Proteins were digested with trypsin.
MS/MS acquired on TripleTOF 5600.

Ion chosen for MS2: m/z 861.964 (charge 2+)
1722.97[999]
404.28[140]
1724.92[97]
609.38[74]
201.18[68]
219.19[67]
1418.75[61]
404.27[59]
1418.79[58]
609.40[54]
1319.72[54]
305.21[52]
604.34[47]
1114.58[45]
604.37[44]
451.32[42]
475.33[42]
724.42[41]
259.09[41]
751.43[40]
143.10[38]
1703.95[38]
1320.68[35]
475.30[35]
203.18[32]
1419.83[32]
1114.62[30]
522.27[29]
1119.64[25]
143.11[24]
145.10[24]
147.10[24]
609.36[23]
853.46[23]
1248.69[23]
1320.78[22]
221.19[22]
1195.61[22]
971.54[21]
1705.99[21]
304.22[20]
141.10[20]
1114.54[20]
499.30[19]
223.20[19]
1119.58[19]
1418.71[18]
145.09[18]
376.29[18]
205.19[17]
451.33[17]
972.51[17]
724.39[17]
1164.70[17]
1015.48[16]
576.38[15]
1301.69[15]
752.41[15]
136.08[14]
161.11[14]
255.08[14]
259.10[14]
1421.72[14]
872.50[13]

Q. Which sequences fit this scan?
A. (itraq8)-VAEFTFN(deam)GTK(itraq8), probability 90%

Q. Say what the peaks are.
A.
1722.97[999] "none"
404.28[140] "b1+"
1724.92[97] "none"
609.38[74] "y3+"
201.18[68] "none"
219.19[67] "none"
1418.75[61] "none"
404.27[59] "none"
1418.79[58] "none"
609.40[54] "none"
1319.72[54] "none"
305.21[52] "cleaved tag"
604.34[47] "none"
1114.58[45] "b7+"
604.37[44] "b3+"
451.32[42] "y1+"
475.33[42] "b2+"
724.42[41] "y4+"
259.09[41] "none"
751.43[40] "b4+"
143.10[38] "none"
1703.95[38] "none"
1320.68[35] "none"
475.30[35] "none"
203.18[32] "none"
1419.83[32] "none"
1114.62[30] "none"
522.27[29] "none"
1119.64[25] "none"
143.11[24] "none"
145.10[24] "none"
147.10[24] "none"
609.36[23] "none"
853.46[23] "precursor-NH3++"
1248.69[23] "none"
1320.78[22] "none"
221.19[22] "none"
1195.61[22] "none"
971.54[21] "none"
1705.99[21] "none"
304.22[20] "none"
141.10[20] "none"
1114.54[20] "none"
499.30[19] "none"
223.20[19] "none"
1119.58[19] "y7+"
1418.71[18] "none"
145.09[18] "none"
376.29[18] "a1+"
205.19[17] "none"
451.33[17] "none"
972.51[17] "y6+"
724.39[17] "none"
1164.70[17] "none"
1015.48[16] "none"
576.38[15] "none"
1301.69[15] "y9-H2O+"
752.41[15] "none"
136.08[14] "none"
161.11[14] "none"
255.08[14] "none"
259.10[14] "none"
1421.72[14] "none"
872.50[13] "none"

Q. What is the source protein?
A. Aconitate hydratase (Ahy_Scaffold1g107159, A0A444WUR2), residues 418 to 427.